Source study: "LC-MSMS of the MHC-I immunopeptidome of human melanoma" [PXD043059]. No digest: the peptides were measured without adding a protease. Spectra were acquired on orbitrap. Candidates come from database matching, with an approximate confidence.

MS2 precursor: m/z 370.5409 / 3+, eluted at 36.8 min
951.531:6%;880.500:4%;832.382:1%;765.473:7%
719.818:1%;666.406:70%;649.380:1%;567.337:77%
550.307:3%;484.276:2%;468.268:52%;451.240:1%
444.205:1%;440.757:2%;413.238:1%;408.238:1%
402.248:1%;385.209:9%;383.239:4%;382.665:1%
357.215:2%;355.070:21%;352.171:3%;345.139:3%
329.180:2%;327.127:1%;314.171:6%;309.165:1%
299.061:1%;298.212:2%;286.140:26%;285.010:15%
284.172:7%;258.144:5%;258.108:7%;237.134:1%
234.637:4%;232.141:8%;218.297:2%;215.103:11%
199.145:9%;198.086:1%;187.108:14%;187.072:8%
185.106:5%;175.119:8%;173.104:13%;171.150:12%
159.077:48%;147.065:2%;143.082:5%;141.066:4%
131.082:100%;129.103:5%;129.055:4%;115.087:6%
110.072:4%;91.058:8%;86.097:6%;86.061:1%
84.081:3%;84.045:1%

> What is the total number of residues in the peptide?
Its length is 11 residues.

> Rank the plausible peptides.
#1 SAADVVVVHGR (0.99)

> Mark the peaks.
110.072 [imm(H)]; 115.087 [int. AA-CO]; 131.082 [a2]; 141.066 [b2-H2O]; 143.082 [int. AA]; 159.077 [b2]; 171.150 [int. VV-CO]; 175.119 [y1]; 185.106 [y3^2]; 187.072 [int. AD]; 187.108 [int. DV-CO]; 199.145 [int. VV]; 215.103 [int. DV]; 232.141 [y2]; 234.637 [y4^2]; 237.134 [int. VH]; 258.108 [int. AAD]; 284.172 [y5^2]; 286.140 [int. ADV]; 298.212 [int. VVV]; 314.171 [int. DVV]; 327.127 [b4-H2O]; 345.139 [b4]; 352.171 [y3-NH3]; 383.239 [y7^2]; 385.209 [int. ADVV]; 413.238 [int. DVVV]; 440.757 [y8^2]; 444.205 [b5]; 451.240 [y4-NH3]; 468.268 [y4]; 550.307 [y5-NH3]; 567.337 [y5]; 649.380 [y6-NH3]; 666.406 [y6]; 765.473 [y7]; 880.500 [y8]; 951.531 [y9]

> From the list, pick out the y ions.
y1, y2, y3, y4, y5, y6, y7, y8 and y9.

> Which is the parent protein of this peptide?
3-ketoacyl-CoA thiolase, peroxisomal (ACAA1, P09110), residues 34 to 44.

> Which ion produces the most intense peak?
Peak m/z 131.082 -> a2: the first 2 residues (SA), charge 1+, minus CO.

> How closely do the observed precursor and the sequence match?
That is an error of +1.8 ppm, since the calculated m/z is 370.5402.